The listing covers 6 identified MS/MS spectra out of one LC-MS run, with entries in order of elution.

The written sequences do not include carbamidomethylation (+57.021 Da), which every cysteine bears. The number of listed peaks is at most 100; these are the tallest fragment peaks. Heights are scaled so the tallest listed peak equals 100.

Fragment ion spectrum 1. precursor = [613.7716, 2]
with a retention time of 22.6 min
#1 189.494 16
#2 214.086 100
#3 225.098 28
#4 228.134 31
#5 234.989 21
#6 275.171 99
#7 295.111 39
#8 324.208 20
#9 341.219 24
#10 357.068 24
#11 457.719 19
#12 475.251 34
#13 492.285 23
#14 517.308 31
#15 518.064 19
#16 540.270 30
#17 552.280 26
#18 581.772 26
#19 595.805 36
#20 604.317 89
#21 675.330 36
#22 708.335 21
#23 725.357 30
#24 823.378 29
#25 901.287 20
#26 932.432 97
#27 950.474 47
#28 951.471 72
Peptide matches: {"FM(+15.99)EQAEAEQK": "high, 90%"}
Bond coverage: 4 of 9
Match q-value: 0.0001
Interpreted peaks:
275.171 → y2
475.251 → y4
675.330 → y6
932.432 → y8
295.111 → b2
457.719 → y8-H2O^2+
581.772 → prec-CH4SO^2+

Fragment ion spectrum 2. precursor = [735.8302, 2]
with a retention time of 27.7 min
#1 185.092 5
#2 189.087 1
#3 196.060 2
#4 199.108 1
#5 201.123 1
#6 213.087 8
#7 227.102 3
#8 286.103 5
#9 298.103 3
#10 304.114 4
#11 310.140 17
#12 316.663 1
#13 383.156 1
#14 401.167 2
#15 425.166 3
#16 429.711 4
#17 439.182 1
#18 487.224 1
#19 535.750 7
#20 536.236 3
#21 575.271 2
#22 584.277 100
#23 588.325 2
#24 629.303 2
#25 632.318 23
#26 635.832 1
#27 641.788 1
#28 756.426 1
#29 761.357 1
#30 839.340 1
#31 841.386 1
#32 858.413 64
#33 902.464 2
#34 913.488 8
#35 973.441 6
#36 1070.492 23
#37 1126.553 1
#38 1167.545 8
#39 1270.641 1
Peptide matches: {"TSDPPDPEPGAMTR": "very high, 99%"}
Bond coverage: 7 of 13
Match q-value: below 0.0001
Interpreted peaks:
632.318 → y6
761.357 → y7
858.413 → y8
429.711 → y8^2+
973.441 → y9
487.224 → y9^2+
1070.492 → y10
535.750 → y10^2+
1167.545 → y11
584.277 → y11^2+
641.788 → y12^2+
189.087 → b2
304.114 → b3
401.167 → b4
839.340 → b8
841.386 → y8-NH3
575.271 → y11-H2O^2+
286.103 → b3-H2O
383.156 → b4-H2O
185.092 → int DP-CO
199.108 → int PE-CO
213.087 → int DP
227.102 → int PE
310.140 → int DPP
425.166 → int DPPD
439.182 → int PDPE
536.236 → int PPDPE

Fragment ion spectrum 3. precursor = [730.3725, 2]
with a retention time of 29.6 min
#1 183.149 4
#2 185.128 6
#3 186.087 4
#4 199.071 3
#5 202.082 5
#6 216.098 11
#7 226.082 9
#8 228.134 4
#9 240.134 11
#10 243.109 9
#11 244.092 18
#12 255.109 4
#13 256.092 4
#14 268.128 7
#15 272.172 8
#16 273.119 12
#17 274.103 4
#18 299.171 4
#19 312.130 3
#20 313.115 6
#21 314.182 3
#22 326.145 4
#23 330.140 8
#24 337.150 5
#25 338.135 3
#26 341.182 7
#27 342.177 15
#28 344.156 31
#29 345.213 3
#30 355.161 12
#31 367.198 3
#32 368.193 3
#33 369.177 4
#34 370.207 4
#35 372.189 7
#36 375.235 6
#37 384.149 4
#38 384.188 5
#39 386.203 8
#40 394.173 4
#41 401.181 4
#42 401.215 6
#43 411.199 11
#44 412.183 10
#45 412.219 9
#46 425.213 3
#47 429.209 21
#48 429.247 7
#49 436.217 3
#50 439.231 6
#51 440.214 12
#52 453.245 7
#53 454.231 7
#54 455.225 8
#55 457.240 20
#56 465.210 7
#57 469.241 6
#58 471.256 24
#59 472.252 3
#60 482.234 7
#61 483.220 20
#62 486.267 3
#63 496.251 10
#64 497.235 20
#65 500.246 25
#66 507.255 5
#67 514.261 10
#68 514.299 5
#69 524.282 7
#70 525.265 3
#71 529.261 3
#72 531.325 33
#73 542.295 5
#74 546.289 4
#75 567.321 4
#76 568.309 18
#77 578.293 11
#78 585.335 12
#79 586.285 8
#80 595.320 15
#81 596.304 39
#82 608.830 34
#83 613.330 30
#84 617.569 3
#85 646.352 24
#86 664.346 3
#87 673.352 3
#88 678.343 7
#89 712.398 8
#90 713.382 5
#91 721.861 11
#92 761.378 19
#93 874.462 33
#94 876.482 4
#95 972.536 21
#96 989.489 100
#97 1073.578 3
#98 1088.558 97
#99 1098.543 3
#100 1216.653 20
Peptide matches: {"NEKVDLDDGVTVR": "very high, 99%"}
Bond coverage: 9 of 12
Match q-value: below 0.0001
Interpreted peaks:
375.235 → y3
531.325 → y5
646.352 → y6
761.378 → y7
874.462 → y8
989.489 → y9
1088.558 → y10
1216.653 → y11
608.830 → y11^2+
673.352 → y12^2+
244.092 → b2
372.189 → b3
471.256 → b4
586.285 → b5
465.210 → b8^2+
514.299 → y5-NH3
664.346 → y12-H2O^2+
226.082 → b2-H2O
355.161 → b3-NH3
453.245 → b4-H2O
454.231 → b4-NH3
341.182 → b6-H2O^2+
216.098 → a2
721.861 → prec-NH3^2+

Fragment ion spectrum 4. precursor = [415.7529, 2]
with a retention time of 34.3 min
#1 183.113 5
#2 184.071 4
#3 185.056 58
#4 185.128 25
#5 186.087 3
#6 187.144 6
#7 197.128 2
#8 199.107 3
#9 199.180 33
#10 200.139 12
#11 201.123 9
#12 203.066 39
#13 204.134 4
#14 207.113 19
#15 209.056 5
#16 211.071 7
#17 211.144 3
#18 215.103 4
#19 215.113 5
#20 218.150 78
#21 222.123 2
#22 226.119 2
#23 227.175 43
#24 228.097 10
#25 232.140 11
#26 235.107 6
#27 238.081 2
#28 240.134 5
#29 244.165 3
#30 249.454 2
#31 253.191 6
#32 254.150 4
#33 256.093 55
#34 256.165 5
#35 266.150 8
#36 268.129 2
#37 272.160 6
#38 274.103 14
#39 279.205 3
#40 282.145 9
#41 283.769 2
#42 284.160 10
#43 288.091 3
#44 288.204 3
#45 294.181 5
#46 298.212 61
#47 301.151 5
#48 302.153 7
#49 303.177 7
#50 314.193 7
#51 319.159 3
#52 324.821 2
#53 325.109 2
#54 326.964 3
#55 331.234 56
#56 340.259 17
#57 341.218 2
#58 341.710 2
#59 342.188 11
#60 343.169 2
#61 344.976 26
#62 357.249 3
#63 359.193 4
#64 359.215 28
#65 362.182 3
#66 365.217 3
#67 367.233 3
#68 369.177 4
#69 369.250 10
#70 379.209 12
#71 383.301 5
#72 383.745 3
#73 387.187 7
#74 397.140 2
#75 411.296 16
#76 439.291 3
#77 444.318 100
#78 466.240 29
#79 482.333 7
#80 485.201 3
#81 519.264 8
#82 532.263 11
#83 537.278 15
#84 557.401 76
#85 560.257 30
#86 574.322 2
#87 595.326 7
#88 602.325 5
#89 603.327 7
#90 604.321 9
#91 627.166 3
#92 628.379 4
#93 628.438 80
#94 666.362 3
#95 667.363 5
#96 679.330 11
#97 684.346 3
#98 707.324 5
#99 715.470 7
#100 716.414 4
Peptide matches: {"DSAILLAK": "very high, 99%"}
Bond coverage: 6 of 7
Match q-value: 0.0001
Interpreted peaks:
218.150 → y2
331.234 → y3
444.318 → y4
557.401 → y5
279.205 → y5^2+
628.438 → y6
715.470 → y7
203.066 → b2
274.103 → b3
387.187 → b4
200.139 → y2-H2O
201.123 → y2-NH3
185.056 → b2-H2O
256.093 → b3-H2O
369.177 → b4-H2O
359.193 → a4
185.128 → int AI
199.180 → int IL-CO
227.175 → int IL
254.150 → int SAI-H2O
272.160 → int SAI
298.212 → int AIL
340.259 → int ILL
411.296 → int AILL

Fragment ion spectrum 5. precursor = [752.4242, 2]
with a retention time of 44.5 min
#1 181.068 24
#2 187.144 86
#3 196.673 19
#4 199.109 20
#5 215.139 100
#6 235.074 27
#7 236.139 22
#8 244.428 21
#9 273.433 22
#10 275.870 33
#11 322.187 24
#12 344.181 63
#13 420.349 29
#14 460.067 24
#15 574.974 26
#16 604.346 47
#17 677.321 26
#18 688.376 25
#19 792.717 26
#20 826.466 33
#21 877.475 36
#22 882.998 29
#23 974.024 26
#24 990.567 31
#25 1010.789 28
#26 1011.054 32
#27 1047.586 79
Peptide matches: {"TIEIGLTTAPFAAAK": "high, 90%"}
Bond coverage: 6 of 14
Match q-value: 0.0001
Interpreted peaks:
604.346 → y6
877.475 → y9
990.567 → y10
1047.586 → y11
215.139 → b2
344.181 → b3
187.144 → a2

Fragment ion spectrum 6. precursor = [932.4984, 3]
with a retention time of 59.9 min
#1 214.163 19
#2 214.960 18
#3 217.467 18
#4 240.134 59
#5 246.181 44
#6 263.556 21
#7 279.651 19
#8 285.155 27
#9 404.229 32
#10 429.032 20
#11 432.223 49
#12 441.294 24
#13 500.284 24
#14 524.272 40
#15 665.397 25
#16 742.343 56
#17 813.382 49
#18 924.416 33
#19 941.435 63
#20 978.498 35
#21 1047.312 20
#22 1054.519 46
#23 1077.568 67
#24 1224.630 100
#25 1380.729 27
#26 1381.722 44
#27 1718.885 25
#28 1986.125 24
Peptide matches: {"GLNFIYQAAVPAAVGVGLLQASMYDVK": "high, 90%"}
Bond coverage: 12 of 26
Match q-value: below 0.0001
Interpreted peaks:
246.181 → y2
524.272 → y4
742.343 → y6
813.382 → y7
941.435 → y8
1054.519 → y9
1224.630 → y11
1380.729 → y13
1718.885 → y17
285.155 → b3
432.223 → b4
978.498 → b9
1077.568 → b10
924.416 → y8-NH3
404.229 → a4
240.134 → int PAA
1381.722 → y13 M+1

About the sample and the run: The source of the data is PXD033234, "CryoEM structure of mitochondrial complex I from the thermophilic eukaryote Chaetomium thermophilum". The material is from Thermochaetoides thermophila. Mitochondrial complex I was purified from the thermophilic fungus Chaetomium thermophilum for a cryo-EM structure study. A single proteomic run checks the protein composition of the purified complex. Recorded for this sample: material: purified mitochondrial complex I. Digested with trypsin. Instrument = Orbitrap Fusion Lumos; fragmentation = HCD.